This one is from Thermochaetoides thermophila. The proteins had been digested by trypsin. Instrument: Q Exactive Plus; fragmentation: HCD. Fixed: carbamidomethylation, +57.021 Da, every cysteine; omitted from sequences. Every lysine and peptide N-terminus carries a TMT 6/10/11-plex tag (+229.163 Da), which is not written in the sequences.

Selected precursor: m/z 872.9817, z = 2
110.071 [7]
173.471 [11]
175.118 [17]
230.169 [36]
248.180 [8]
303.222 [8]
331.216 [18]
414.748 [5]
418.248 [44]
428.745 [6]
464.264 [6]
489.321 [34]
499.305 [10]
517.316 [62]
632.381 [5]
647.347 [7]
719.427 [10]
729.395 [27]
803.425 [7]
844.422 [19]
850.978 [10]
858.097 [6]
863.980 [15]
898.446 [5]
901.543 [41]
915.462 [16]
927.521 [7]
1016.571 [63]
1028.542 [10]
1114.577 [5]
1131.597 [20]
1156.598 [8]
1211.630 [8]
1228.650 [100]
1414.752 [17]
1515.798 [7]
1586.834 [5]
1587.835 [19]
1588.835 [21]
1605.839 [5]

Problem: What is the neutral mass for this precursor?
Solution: 1743.949 Da, calculated as (m/z − 1.00728) × 2.

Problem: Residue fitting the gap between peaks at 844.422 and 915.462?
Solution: The observed gap, 71.040, agrees with the residue mass of alanine (A), 71.037.

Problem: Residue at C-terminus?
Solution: R, that is, arginine.

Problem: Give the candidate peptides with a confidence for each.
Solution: TSVPN[Deamidated]DAIQLVTTR
Estimated confidence: almost certain

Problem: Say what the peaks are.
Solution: 175.118 is y1, 230.169 is whole tag, 303.222 is a1, 331.216 is b1, 418.248 is b2, 489.321 is a3, 499.305 is b3-H2O, 517.316 is b3, 729.395 is b5, 844.422 is b6, 863.980 is precursor-H2O^2, 901.543 is y8, 915.462 is b7, 1016.571 is y9, 1028.542 is b8, 1114.577 is y10-NH3, 1131.597 is y10, 1156.598 is b9, 1211.630 is y11-NH3, 1228.650 is y11, 1414.752 is y13

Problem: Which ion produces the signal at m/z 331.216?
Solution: You are looking at b1 at m/z 331.216, which corresponds to the first residue (T), charge 1+.

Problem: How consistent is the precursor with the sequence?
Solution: Theoretical m/z = 872.9858, thus error = -4.7 ppm.

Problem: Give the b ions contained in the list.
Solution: b1, b2, b3, b5, b6, b7, b8 and b9.

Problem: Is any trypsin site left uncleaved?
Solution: No site was missed.